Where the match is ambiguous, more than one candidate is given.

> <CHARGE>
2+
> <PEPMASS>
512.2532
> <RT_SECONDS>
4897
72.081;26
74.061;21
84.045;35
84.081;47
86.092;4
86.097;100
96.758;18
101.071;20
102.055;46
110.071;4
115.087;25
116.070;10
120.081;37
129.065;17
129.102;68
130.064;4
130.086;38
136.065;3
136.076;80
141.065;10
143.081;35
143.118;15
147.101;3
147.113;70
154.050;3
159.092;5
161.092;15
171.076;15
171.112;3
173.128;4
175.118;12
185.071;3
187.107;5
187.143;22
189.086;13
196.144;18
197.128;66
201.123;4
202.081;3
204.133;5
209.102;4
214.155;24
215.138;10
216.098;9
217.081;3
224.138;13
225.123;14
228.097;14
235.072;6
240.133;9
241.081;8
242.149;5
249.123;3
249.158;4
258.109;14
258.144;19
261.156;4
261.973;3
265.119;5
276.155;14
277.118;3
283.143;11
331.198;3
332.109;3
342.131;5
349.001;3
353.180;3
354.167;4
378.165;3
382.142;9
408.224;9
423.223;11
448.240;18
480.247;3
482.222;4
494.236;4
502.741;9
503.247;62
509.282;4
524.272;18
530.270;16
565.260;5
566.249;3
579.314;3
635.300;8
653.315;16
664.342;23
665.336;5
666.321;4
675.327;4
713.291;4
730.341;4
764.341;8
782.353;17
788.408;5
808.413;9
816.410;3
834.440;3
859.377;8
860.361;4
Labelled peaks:
147.113  y1
276.155  y2
423.223  y3
524.272  y4
653.315  y5
782.353  y6
242.149  b2
129.102  y1-H2O
130.086  y1-NH3
258.144  y2-H2O
635.300  y5-H2O
764.341  y6-H2O
224.138  b2-H2O
225.123  b2-NH3
353.180  b3-H2O
354.167  b3-NH3
482.222  b4-H2O
730.341  b6-H2O
859.377  b7-H2O
860.361  b7-NH3
101.071  a1
214.155  a2
503.247  parent-H2O++
378.165  int(ETF)
74.061  imm T
84.045  imm E-H2O
84.081  imm K-NH3
86.097  imm L/I
102.055  imm E
120.081  imm F
Best match: QLEETFEK
ID confidence: 0.99
Mods: none
Theoretical neutral mass: 1022.4920 Da
Mass error: -0.2 ppm
Matched intensity: 51%
Bond coverage: 6 of 7
Protein: glutathione transferase (TRIADDRAFT_63816, B3RU75)
Position in protein: 136-143
Measured neutral mass: 1022.492 Da
Residues whose order the peaks leave open: Q1-L2

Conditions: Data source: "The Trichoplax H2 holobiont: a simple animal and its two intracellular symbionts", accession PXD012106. Species of origin: Trichoplax sp. H2. Sample conditions: material: whole animals. The peptides result from digestion with trypsin. Measured on Q Exactive (HCD).